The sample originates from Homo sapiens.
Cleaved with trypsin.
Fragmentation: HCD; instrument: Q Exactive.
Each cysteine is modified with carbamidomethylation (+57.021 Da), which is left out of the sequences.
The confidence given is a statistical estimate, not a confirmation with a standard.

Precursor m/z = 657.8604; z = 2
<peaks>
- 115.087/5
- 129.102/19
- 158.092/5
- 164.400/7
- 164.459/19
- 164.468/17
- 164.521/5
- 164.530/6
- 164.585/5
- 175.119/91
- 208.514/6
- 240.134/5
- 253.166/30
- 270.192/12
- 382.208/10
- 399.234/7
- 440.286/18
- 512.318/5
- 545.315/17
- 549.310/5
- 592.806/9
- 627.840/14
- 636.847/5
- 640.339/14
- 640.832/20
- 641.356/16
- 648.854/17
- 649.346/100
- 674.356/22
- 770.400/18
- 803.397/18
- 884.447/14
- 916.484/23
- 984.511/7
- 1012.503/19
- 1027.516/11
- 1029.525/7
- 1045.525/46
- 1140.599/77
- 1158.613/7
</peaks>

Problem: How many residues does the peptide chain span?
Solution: Its length is 10 residues.

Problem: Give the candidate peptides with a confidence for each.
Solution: LREIEENQKR
Chance of being right: 0.99

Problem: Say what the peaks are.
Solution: 158.092 y1-NH3, 175.119 y1, 253.166 b2-NH3, 270.192 b2, 382.208 b3-NH3, 399.234 b3, 512.318 b4, 545.315 y4, 592.806 y9-NH3^2, 641.356 b5, 648.854 parent-H2O^2, 649.346 parent-NH3^2, 674.356 y5, 770.400 b6, 803.397 y6, 884.447 b7, 916.484 y7, 984.511 a8, 1012.503 b8, 1027.516 y8-H2O, 1045.525 y8, 1140.599 b9

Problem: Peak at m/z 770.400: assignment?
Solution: m/z 770.400 is due to b6, that is, the first 6 residues (LREIEE), charge 1+.

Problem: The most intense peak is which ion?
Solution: m/z 649.346 is parent-NH3^2: the whole peptide after loss of ammonia.